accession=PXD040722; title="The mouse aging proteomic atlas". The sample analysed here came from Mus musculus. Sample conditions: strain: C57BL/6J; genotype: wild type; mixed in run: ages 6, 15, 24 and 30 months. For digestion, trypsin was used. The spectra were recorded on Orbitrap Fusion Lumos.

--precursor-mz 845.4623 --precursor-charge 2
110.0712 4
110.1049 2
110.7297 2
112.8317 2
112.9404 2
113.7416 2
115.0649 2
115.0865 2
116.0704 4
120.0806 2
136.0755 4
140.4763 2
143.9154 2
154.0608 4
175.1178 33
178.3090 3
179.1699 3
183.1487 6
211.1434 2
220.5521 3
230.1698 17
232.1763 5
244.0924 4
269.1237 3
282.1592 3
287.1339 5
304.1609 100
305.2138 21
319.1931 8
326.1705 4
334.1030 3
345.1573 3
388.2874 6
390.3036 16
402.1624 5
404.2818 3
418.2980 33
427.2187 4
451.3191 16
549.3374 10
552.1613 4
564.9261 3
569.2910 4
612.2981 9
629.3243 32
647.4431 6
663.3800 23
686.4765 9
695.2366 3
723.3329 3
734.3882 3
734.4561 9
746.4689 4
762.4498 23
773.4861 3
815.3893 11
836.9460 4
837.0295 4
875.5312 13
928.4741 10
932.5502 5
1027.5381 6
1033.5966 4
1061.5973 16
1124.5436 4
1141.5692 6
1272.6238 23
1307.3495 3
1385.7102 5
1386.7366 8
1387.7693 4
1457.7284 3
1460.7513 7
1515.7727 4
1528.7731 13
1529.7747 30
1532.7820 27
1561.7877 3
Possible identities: {"[TMTpro]-IMNVIGEPIDER": "very high"}
Monoisotopic mass: 1688.9092 Da
Matched intensity: 60%
Backbone bonds with an ion: 9 of 11
From protein: ATP synthase F(1) complex catalytic subunit beta, mitochondrial (Atp5f1b, P56480)
Protein positions: 144-155
Species: Mus musculus
Neutral mass: 1688.910 Da
Residues whose order the peaks leave open: P8-D10
Ions assigned:
mz,ion
175.1178,y1
183.1487,internal PI-CO
211.1434,internal PI
287.1339,y2-NH3
304.1609,y2
305.2138,whole tag
326.1705,internal PID
345.1573,internal MNV
390.3036,a1
402.1624,y3-NH3
418.2980,b1
549.3374,b2
612.2981,y5-NH3
629.3243,y5
663.3800,b3
734.4561,a4
762.4498,b4
815.3893,y7
836.9460,p-NH3(2+)
875.5312,b5
928.4741,y8
932.5502,b6
1027.5381,y9
1033.5966,a7
1061.5973,b7
1272.6238,y11